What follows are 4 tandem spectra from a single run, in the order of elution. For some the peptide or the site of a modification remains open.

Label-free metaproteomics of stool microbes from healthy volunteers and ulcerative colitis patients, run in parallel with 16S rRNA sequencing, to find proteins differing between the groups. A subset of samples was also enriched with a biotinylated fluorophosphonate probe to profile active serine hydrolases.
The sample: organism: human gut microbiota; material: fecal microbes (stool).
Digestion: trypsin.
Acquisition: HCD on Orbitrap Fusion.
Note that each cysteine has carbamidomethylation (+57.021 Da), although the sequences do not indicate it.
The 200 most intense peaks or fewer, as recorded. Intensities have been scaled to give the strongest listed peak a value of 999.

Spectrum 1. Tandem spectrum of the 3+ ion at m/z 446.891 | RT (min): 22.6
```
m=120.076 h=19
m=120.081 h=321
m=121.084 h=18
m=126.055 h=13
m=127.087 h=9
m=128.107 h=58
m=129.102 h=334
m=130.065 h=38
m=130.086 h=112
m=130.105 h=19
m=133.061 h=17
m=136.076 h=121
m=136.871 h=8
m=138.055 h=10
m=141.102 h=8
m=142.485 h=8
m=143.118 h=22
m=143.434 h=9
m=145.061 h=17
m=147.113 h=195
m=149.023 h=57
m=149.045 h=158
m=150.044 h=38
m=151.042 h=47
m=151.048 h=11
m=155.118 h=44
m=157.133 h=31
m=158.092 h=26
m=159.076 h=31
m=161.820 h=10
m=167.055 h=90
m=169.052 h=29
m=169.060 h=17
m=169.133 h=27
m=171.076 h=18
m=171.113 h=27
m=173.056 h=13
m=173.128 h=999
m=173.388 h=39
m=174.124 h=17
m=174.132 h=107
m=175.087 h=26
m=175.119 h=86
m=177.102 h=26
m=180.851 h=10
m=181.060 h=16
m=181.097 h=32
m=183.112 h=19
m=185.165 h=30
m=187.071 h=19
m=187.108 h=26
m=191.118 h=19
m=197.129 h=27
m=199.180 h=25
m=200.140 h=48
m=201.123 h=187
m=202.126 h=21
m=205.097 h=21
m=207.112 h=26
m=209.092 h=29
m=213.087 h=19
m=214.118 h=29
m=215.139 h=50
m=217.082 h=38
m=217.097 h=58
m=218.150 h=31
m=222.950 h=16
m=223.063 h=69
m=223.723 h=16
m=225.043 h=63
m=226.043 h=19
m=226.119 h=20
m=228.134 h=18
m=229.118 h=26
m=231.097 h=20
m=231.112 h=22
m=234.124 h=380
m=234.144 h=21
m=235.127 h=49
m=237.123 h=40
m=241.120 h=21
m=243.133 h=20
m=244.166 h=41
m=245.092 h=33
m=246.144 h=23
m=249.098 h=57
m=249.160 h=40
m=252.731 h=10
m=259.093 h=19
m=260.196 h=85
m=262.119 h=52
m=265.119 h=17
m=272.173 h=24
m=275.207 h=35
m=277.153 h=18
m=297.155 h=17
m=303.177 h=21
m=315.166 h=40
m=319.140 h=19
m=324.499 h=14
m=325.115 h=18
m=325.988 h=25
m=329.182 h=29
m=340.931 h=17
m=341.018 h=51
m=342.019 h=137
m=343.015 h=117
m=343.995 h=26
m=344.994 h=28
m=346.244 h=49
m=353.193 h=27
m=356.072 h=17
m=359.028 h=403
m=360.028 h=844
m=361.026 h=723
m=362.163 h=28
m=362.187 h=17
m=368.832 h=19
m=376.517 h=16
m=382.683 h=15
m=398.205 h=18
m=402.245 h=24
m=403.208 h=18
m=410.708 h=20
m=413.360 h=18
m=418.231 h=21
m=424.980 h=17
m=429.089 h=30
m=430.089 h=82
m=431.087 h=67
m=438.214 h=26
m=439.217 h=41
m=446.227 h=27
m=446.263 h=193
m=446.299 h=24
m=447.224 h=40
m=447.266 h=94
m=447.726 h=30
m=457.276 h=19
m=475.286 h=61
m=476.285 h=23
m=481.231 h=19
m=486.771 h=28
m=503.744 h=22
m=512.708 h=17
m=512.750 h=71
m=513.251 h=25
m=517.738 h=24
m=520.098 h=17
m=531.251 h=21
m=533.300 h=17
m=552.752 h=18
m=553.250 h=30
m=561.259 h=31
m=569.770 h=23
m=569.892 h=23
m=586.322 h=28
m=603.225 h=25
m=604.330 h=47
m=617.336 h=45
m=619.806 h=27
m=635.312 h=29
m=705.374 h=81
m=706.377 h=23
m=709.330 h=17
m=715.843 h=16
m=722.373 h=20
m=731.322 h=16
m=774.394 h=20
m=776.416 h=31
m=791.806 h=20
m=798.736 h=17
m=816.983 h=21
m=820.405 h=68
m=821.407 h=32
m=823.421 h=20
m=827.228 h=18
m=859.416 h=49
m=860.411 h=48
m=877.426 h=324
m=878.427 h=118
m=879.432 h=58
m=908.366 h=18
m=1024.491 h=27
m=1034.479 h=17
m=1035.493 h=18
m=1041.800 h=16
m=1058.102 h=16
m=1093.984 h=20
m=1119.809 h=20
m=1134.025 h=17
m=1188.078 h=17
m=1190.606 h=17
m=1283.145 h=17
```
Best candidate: TVNFGDTEEAKK (0.99)
Monoisotopic mass: 1337.6463 Da
Matched intensity: 35%
Observed mass: 1337.651 Da
Residues whose order the peaks leave open: T1-V2
Annotation: 173.128 = a2; 129.102 = y1-H2O; 877.426 = y8; 120.081 = immonium F; 147.113 = y1; 201.123 = b2; 878.427 = y8 isotope; 130.086 = y1-NH3; 174.132 = a2 isotope; 705.374 = y6; 512.750 = y9++; 820.405 = y7; 475.286 = y4; 879.432 = y8 2nd isotope; 859.416 = y8-H2O; 346.244 = y3; 604.330 = y5; 439.217 = y8++; 315.166 = b3; 275.207 = y2; 821.407 = y7 isotope; 561.259 = y10-NH3++; 329.182 = int EAK; 586.322 = y5-H2O; 1024.491 = y9; 353.193 = y6++; 513.251 = y9++ isotope; 569.770 = y10++; 476.285 = y4 isotope; 706.377 = y6 isotope; 503.744 = y9-H2O++; 202.126 = b2 isotope; 410.708 = y7++; 457.276 = y4-H2O; 130.105 = y1-H2O isotope; 319.140 = int NFG; 183.112 = b2-H2O; 121.084 = immonium F isotope; 297.155 = b3-H2O

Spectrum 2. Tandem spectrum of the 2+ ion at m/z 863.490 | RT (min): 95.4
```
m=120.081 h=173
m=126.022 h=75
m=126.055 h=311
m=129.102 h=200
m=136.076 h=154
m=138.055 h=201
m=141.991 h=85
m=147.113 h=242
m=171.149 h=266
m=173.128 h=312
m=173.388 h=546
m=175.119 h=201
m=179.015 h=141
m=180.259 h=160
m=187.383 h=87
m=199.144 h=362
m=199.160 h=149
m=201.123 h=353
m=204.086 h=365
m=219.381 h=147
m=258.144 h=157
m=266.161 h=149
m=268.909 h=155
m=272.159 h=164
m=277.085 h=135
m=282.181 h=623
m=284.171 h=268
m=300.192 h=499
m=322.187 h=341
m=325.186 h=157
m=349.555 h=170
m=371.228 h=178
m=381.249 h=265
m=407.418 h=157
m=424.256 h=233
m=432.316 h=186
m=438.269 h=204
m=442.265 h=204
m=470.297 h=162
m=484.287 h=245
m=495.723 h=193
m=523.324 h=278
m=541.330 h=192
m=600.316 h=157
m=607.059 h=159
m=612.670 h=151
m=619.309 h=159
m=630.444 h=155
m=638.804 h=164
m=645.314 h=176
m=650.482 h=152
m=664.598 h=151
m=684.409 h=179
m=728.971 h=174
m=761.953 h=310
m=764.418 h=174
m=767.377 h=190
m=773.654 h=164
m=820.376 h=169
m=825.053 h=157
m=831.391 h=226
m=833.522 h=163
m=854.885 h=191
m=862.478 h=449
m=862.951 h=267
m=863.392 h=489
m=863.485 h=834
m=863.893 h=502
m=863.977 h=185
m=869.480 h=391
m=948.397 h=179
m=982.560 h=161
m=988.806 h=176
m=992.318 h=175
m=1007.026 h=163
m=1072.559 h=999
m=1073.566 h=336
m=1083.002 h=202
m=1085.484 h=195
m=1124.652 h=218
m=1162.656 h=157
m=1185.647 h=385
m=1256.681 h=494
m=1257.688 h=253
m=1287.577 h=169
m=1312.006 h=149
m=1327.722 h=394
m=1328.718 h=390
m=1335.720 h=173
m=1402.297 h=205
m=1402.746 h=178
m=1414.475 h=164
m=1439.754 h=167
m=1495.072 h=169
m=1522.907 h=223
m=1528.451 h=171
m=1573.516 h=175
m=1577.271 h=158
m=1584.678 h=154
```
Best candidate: VVTVAALGTN[HexNAc]ISIHK (0.70); or VVTVAALGT[HexNAc]NISIHK (0.20); or something unlisted (0.10)
Too few site-determining ions to place the modification firmly.
Observed mass: 1724.965 Da
Annotation for the first candidate: 1072.559 = y8; 863.485 = p++; 282.181 = b3-H2O; 300.192 = b3; 1256.681 = y10; 1327.722 = y11; 1328.718 = y11 isotope; 1185.647 = y9; 199.144 = b2; 1073.566 = y8 isotope; 523.324 = b6-H2O; 284.171 = y2; 171.149 = a2; 381.249 = b4-H2O; 1257.688 = y10 isotope; 484.287 = y4; 147.113 = y1; 129.102 = y1-H2O; 541.330 = b6; 371.228 = int VTVA; 764.418 = y13++; 272.159 = int TVA; 470.297 = b5; 266.161 = y2-H2O

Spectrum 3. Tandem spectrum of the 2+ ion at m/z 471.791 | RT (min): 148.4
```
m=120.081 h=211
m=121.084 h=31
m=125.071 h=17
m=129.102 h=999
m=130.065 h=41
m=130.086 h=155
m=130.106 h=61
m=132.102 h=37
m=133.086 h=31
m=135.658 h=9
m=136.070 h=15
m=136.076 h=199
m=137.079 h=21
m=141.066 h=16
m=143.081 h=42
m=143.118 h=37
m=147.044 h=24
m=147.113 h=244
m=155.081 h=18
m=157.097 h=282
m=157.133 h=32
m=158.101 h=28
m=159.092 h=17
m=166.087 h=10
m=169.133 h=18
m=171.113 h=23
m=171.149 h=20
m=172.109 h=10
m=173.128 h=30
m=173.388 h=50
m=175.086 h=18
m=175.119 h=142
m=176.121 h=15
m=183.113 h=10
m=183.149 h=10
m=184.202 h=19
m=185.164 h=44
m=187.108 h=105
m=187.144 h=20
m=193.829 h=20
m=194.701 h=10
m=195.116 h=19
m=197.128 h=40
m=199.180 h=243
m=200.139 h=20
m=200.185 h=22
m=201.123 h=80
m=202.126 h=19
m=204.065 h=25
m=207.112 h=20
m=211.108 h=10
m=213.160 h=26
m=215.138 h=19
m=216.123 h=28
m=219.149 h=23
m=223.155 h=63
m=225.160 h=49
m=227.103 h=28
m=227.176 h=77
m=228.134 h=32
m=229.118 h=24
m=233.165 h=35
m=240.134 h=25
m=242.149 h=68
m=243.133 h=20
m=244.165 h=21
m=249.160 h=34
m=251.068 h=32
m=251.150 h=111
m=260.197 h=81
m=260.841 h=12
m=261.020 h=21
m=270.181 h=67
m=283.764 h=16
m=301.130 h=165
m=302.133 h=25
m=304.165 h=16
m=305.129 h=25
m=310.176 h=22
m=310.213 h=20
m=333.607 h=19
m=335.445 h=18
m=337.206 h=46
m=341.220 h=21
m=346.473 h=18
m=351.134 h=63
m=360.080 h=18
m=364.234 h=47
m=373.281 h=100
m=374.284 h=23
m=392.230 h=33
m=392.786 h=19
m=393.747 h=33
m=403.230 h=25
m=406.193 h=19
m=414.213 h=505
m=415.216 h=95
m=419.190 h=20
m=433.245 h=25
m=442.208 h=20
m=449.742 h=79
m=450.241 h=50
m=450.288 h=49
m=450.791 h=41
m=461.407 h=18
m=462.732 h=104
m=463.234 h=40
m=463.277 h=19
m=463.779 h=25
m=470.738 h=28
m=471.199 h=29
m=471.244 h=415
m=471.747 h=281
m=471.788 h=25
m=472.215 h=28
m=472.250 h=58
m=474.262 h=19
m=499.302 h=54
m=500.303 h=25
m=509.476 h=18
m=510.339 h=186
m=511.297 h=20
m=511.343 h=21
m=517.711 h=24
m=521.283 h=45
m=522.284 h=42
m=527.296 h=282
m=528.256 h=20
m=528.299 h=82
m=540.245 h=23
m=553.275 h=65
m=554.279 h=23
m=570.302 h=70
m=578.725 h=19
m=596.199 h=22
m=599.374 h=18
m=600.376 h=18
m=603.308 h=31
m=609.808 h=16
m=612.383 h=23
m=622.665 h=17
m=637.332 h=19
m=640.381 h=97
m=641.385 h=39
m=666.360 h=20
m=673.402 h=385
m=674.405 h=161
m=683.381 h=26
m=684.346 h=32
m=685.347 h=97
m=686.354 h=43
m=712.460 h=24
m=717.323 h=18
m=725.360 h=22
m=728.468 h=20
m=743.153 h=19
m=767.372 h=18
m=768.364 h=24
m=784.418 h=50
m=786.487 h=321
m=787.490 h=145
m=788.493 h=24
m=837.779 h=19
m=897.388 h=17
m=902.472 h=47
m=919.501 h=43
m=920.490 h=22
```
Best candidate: [Carbamyl]-ILYHIIK (0.45); or [Carbamyl]-LIYHLIK (0.45); or something unlisted (0.10)
Leucine and isoleucine cannot be told apart here.
Observed mass: 941.567 Da
Annotation for the first candidate: 129.102 = a1; 414.213 = int LYH; 673.402 = y5; 786.487 = y6; 157.097 = b1; 527.296 = int LYHI; 147.113 = y1; 199.180 = int II-CO; 136.076 = immonium Y; 510.339 = y4; 301.130 = int YH; 674.405 = y5 isotope; 130.086 = y1-NH3; 787.490 = y6 isotope; 251.150 = int HI; 373.281 = y3; 415.216 = int LYH isotope; 528.299 = int LYHI isotope; 260.197 = y2; 227.176 = int II; 570.302 = b4; 270.181 = b2; 223.155 = int HI-CO; 130.106 = a1 isotope; 364.234 = int HII; 337.206 = y5++; 393.747 = y6++; 158.101 = b1 isotope; 683.381 = b5; 302.133 = int YH isotope; 433.245 = b3; 788.493 = y6 2nd isotope; 374.284 = y3 isotope; 200.185 = int II-CO isotope; 511.343 = y4 isotope; 137.079 = immonium Y isotope; 463.277 = p-NH3++

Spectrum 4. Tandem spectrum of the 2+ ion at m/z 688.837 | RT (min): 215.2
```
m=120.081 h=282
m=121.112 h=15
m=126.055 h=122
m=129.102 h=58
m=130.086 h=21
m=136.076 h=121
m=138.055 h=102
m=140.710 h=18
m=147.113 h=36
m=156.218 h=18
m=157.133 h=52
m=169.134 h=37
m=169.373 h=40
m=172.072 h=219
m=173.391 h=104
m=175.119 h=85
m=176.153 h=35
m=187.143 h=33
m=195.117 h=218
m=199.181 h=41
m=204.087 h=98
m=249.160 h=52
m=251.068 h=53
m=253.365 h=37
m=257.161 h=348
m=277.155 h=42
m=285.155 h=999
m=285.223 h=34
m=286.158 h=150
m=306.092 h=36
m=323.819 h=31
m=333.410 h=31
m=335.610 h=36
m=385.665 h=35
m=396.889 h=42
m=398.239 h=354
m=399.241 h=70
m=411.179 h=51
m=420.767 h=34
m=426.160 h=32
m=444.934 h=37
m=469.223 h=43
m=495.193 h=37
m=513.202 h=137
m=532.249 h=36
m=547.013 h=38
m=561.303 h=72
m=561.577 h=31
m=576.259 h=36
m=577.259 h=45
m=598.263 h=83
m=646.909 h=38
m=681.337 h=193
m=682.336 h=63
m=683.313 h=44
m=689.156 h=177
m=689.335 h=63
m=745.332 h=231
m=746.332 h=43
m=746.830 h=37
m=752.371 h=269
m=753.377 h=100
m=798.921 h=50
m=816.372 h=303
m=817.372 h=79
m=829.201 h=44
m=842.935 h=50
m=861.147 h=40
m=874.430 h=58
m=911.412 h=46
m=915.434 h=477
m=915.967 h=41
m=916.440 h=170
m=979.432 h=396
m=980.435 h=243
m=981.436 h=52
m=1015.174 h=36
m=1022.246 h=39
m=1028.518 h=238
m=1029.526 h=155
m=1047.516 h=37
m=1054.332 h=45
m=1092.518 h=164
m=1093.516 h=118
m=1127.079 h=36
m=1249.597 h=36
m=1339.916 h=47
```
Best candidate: [Carbamyl]-GAILYAFEM[Oxidation]FR (0.90)
Monoisotopic mass: 1375.6595 Da
Matched intensity: 69%
Observed mass: 1375.659 Da
Residues whose order the peaks leave open: G1-A2, M9-F10
Annotation: 285.155 = b3; 915.434 = y7-CH4SO; 979.432 = y7; 398.239 = b4; 257.161 = a3; 816.372 = y6; 120.081 = immonium F; 752.371 = y6-CH4SO; 980.435 = y7 isotope; 1028.518 = y8-CH4SO; 745.332 = y5; 172.072 = b2; 681.337 = y5-CH4SO; 916.440 = y7-CH4SO isotope; 1092.518 = y8; 1029.526 = y8-CH4SO isotope; 286.158 = b3 isotope; 136.076 = immonium Y; 1093.516 = y8 isotope; 753.377 = y6-CH4SO isotope; 175.119 = y1; 598.263 = y4; 817.372 = y6 isotope; 561.303 = b5; 399.241 = b4 isotope; 682.336 = y5-CH4SO isotope; 249.160 = int LY-CO; 981.436 = y7 2nd isotope; 746.332 = y5 isotope; 469.223 = y3; 277.155 = int LY; 495.193 = int AFEM[Oxidation]